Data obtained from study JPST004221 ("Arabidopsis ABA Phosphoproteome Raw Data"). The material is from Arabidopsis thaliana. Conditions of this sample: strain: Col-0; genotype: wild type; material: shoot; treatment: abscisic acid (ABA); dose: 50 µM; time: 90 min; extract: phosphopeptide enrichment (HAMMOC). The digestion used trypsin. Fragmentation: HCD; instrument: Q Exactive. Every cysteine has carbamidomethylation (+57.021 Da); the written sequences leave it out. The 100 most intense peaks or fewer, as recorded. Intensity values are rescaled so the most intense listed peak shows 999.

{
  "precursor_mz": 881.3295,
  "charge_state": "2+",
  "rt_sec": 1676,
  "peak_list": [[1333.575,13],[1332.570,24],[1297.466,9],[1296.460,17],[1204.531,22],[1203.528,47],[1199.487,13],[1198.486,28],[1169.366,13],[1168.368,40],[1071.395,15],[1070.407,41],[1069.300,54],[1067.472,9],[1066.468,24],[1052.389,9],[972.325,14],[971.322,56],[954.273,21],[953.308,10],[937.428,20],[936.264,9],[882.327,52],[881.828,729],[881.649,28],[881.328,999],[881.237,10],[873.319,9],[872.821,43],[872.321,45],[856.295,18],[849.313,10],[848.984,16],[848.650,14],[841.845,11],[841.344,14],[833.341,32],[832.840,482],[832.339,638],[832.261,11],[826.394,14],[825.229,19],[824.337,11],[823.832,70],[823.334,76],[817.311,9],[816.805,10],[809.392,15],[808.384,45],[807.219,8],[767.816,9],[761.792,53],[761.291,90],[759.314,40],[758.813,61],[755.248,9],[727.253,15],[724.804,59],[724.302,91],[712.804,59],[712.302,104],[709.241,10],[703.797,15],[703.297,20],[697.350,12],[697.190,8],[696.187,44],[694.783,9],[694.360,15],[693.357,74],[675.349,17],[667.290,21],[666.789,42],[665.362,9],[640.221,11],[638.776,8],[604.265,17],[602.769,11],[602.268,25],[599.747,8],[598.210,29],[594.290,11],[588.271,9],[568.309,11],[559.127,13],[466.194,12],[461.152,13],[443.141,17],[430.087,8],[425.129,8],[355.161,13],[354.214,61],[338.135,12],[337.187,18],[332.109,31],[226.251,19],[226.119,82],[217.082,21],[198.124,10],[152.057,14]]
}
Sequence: [Gln->pyro-Glu]-QEPQKVDEEHEDS[Phospho]E 99%
Mods: cyclisation to pyroglutamate on the N-terminus and phosphorylation on S13
Chemical formula: C68H101N18O35P
Matched intensity: 90%
Bond coverage: 11 of 13
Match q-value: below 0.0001
Neutral mass: 1760.644 Da
What each peak is: 198.124 internal PQ-CO; 217.082 y2-H3PO4; 226.119 internal PQ; 332.109 y3-H3PO4; 338.135 b3; 354.214 internal PQK; 355.161 internal EPQ; 430.087 y3; 461.152 y4-H3PO4; 466.194 b4; 559.127 y4; 568.309 internal PQKVD; 594.290 b5; 598.210 y5-H3PO4; 599.747 y10-H3PO4 2+; 602.268 b10 2+; 602.769 b10 2+ iso1; 640.221 y10-NH3 2+; 665.362 a6; 666.789 b11 2+; 667.290 b11 2+ iso1; 675.349 b6-H2O; 693.357 b6; 694.360 b6 iso1; 696.187 y5; 697.190 y5 iso1; 697.350 internal PQKVDE; 712.302 y12-H3PO4 2+; 712.804 y12-H3PO4 2+ iso1; 724.302 b12 2+; 724.804 b12 2+ iso1; 727.253 y6-H3PO4; 758.813 b13-H3PO4 2+; 759.314 b13-H3PO4 2+ iso1; 761.291 y12 2+; 761.792 y12 2+ iso1; 807.219 y6-H2O; 808.384 b7; 809.392 b7 iso1; 816.805 y13-H2O 2+; 817.311 y13-H2O 2+ iso1; 825.229 y6; 832.339 precursor-H3PO4 2+; 832.840 precursor-H3PO4 2+ iso1; 833.341 precursor-H3PO4 2+ iso2; 856.295 y7-H3PO4; 872.321 precursor-H2O 2+; 872.821 precursor-H2O 2+ iso1; 873.319 precursor-H2O 2+ iso2; 881.328 precursor 2+; 881.828 precursor 2+ iso1; 882.327 precursor 2+ iso2; 936.264 y7-H2O; 937.428 b8; 954.273 y7; 971.322 y8-H3PO4; 972.325 y8-H3PO4 iso1; 1066.468 b9; 1067.472 b9 iso1; 1069.300 y8; 1168.368 y9; 1169.366 y9 iso1; 1198.486 y10-H3PO4; 1199.487 y10-H3PO4 iso1; 1203.528 b10; 1204.531 b10 iso1; 1296.460 y10; 1297.466 y10 iso1; 1332.570 b11; 1333.575 b11 iso1